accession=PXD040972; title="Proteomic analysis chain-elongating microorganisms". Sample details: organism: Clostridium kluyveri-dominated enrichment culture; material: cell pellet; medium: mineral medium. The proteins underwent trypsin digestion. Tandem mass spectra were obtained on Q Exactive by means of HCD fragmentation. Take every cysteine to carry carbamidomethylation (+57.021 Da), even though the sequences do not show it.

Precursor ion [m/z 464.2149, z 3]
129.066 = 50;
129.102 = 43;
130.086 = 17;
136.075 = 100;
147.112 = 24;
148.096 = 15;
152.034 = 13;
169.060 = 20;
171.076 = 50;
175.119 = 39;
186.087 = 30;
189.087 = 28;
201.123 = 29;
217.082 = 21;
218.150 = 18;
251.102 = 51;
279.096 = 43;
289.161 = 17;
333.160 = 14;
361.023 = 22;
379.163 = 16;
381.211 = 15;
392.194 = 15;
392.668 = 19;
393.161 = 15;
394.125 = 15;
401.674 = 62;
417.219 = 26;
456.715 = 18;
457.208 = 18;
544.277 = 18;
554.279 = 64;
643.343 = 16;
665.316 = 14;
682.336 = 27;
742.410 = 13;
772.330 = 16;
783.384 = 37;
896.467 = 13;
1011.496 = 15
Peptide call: TDYDLTQHQNR, 99%
Modifications: none
Chemical formula: C57H87N19O22
Calculated mass: 1389.6273 Da
Precursor error: -3.2 ppm
Order not shown by the fragments: T1-D2
Fragment matches:
immonium Y	136.08
y1+	175.12
a2+	189.09
b2+	217.08
y2+	289.16
y5-NH3++	333.16
y6++	392.19
int DYD	394.13
y3+	417.22
y4+	554.28
y5-NH3+	665.32
y5+	682.34
y6+	783.38
y7+	896.47
y8+	1011.50